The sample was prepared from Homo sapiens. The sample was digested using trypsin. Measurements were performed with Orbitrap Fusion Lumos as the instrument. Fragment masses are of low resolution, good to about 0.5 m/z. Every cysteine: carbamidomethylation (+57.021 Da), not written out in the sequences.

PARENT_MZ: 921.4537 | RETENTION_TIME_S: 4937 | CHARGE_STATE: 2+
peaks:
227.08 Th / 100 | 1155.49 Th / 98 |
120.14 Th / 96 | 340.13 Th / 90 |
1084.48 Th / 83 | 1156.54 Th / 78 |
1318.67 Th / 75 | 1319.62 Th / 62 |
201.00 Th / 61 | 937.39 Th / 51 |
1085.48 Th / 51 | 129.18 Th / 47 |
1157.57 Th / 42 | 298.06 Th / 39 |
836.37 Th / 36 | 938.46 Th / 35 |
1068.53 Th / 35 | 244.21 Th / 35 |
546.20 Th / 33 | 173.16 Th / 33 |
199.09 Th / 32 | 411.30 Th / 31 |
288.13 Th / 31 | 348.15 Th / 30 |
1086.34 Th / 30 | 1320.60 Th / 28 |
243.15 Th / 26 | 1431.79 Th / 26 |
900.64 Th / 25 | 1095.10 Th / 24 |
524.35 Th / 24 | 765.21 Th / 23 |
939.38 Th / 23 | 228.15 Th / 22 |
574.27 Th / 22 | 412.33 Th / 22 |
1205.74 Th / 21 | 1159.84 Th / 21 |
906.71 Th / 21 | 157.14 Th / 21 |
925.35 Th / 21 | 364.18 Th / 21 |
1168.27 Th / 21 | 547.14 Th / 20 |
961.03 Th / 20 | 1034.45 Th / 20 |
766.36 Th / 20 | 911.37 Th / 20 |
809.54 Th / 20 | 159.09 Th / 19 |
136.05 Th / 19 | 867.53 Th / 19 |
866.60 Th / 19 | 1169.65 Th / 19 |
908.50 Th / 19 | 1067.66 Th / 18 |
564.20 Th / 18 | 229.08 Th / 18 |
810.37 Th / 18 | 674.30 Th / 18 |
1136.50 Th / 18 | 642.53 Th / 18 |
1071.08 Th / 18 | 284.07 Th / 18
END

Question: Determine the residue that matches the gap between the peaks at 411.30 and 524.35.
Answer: The spacing of 113.05 matches leucine or isoleucine (L/I), whose residue mass is 113.08.

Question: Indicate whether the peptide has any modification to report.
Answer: Negative.

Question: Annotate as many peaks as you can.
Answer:
120.14 → Imm-F
136.05 → Imm-Y
157.14 → a2
159.09 → Imm-W
288.13 → y2
411.30 → b4
524.35 → b5
765.21 → y5
836.37 → y6
937.39 → y7
938.46 → y7 M+1
1084.48 → y8
1085.48 → y8 M+1
1155.49 → y9
1156.54 → y9 M+1
1318.67 → y10
1319.62 → y10 M+1
1431.79 → y11

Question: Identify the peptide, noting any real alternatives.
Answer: ALPELYAFTACMWLR (99%)

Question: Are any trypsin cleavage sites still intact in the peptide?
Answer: No, none.

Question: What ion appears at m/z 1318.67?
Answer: m/z 1318.67 is due to y10, that is, the last 10 residues (YAFTACMWLR), charge 1+.